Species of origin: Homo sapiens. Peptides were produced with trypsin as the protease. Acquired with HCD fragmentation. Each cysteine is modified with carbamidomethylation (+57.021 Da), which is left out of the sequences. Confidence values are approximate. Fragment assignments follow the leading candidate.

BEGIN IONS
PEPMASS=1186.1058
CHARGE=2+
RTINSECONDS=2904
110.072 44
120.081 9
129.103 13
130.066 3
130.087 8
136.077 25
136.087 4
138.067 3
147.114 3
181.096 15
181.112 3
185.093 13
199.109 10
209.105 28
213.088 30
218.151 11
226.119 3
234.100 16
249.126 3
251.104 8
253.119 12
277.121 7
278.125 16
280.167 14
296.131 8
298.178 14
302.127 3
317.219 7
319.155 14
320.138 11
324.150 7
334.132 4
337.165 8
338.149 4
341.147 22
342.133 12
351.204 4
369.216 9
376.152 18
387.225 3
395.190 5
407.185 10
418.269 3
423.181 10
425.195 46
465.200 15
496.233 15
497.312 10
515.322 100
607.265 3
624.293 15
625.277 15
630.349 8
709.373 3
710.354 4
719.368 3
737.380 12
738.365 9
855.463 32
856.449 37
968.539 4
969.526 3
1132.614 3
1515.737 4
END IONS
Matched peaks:
110.072,Imm-H
129.103,y1-H2O
130.087,y1-NH3
136.077,Imm-Y
147.114,y1
181.096,int PT-H2O
185.093,int DP-CO
199.109,int PT
209.105,int HA
213.088,int DP
218.151,y2
280.167,int PTV-H2O
298.178,int PTV
317.219,y3
324.150,int WH
337.165,int HAQ
342.133,int PQ[Deamidated]D
369.216,int PTVA
407.185,b3-H2O
418.269,y4
425.195,b3
496.233,b4
497.312,y5-H2O
515.322,y5
607.265,b5-NH3
624.293,b5
630.349,y6
719.368,b6-H2O
737.380,b6
856.449,y8
969.526,y9
Top candidate: TWHAQISTSNLYLPQ[Deamidated]DPTVAK, confident
Mods: deamidation on Q15; Chemical formula: C107H163N27O34; Explained intensity: 65%; Bond coverage: 12 of 20; Species: Homo sapiens; Neutral mass: 2370.197 Da; Residues the ladder does not order: T1-H3, S7-Y12, P14-Q15